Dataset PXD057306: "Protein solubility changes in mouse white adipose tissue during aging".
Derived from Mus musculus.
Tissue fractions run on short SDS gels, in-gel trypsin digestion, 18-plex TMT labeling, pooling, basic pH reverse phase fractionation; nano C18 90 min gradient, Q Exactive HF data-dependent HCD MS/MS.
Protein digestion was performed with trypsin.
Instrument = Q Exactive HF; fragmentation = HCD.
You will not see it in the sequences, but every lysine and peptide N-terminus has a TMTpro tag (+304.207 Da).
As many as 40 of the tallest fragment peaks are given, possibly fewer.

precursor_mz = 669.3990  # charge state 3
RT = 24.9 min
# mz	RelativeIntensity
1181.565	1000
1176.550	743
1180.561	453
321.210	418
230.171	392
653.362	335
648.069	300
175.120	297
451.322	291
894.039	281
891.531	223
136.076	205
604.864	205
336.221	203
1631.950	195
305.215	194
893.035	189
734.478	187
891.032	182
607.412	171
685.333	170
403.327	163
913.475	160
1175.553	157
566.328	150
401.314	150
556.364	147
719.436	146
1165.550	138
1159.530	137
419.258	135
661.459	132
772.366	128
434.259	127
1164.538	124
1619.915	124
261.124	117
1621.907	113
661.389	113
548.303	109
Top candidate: ENLKDTM[Oxidation]VK (high)
PTMs: oxidation on M7; Monoisotopic mass: 2005.1699 Da; Cleavages seen: 5 of 8; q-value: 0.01; Species: Mus musculus; Neutral mass: 2005.175 Da
Fragment ions:
- y1, 451.322
- b1, 434.259
- b2, 548.303
- b3, 661.389
- b5^2, 604.864
- y4-CH4SO, 734.478
- precursor-CH4SO^3, 648.069
- tag ion, 305.215